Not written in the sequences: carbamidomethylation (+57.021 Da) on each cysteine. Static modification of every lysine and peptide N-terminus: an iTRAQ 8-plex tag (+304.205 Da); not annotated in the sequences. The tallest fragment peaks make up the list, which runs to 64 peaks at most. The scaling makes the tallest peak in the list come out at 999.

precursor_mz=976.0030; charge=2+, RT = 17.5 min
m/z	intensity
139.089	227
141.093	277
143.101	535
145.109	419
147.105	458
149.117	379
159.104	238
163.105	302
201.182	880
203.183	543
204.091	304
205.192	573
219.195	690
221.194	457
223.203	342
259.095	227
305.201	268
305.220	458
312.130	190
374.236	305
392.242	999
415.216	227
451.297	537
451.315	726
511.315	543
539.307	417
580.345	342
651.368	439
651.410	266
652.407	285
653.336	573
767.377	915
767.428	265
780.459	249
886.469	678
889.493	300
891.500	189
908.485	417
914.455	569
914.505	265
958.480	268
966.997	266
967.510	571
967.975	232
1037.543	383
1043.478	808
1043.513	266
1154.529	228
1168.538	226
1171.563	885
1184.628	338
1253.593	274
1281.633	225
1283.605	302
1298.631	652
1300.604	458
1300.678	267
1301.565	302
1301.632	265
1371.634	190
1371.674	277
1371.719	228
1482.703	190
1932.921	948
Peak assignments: [(392.242, "b1"), (1171.563, "b7"), (451.315, "y1"), (886.469, "a5"), (1298.631, "y8"), (967.510, "precursor-NH3(2+)"), (914.455, "b5"), (511.315, "a2"), (1300.604, "b8"), (908.485, "y5"), (539.307, "b2"), (1037.543, "y6"), (1184.628, "y7"), (1283.605, "b8-NH3"), (651.410, "y3"), (966.997, "precursor-H2O(2+)"), (1043.513, "b6"), (1154.529, "b7-NH3"), (1281.633, "y8-NH3"), (1482.703, "b10-H2O"), (1371.634, "b9")]
Assignment: SFNNFEQEAEK, probability 0.99
Chemical formula: C72[13C]14H131N21[15N]2O28
Monoisotopic mass: 1949.9944 Da
Precursor mass error: -1.5 ppm
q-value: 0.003
Protein's organism: Arachis hypogaea
Neutral mass: 1949.991 Da
Order not shown by the fragments: none

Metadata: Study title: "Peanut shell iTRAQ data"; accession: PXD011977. The origin of the sample is Arachis hypogaea. Sample details: run type: fraction series; material: shell; extract: high-pH reversed-phase peptide fraction; itraq channels: mixed treatment conditions. The proteins were cleaved with trypsin. Run on TripleTOF 5600.